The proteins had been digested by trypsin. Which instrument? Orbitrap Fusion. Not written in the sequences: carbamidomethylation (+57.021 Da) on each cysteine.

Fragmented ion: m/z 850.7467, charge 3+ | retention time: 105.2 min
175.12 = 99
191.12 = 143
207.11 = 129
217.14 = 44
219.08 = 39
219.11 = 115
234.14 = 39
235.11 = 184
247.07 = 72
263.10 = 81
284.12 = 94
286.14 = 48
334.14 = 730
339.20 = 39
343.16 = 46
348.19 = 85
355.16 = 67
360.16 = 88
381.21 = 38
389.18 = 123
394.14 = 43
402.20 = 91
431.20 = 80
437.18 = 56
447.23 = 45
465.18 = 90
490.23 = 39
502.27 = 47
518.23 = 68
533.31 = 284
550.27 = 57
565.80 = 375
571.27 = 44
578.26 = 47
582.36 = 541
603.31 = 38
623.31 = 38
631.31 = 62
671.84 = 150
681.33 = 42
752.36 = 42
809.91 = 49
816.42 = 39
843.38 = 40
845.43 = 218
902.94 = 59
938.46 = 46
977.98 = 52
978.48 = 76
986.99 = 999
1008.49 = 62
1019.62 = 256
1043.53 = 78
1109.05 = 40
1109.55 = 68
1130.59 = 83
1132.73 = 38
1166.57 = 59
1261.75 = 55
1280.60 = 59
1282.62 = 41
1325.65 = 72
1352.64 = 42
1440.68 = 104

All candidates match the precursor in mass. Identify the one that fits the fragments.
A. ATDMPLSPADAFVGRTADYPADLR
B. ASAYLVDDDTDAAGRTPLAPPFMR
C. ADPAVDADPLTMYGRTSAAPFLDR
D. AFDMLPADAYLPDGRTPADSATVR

Selected: D, AFDMLPADAYLPDGRTPADSATVR. b and y ions matched in the spectrum: 1 for A, 2 for B, 3 for C and 19 for D.

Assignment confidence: 99%
Peak annotations:
175.12 y1+
533.31 y5+
816.42 y8+
1130.59 y11+
565.80 y11++
623.31 y12++
671.84 y13++
809.91 y15++
845.43 y16++
902.94 y17++
938.46 y18++
986.99 y19++
1043.53 y20++
1109.05 y21++
1166.57 y22++
219.11 b2+
334.14 b3+
465.18 b4+
578.26 b5+
631.31 y6-NH3+
1325.65 y13-NH3+
977.98 y19-H2O++
978.48 y19-NH3++
191.12 a2+
437.18 a4+
550.27 a5+
207.11 int AY-CO
219.08 int DM-CO
235.11 int AY
247.07 int DM
263.10 int FD
284.12 int PAD
348.19 int AYL
355.16 int PADA
360.16 int DML
394.14 int FDM
518.23 int PADAY
1109.55 y21++ M+1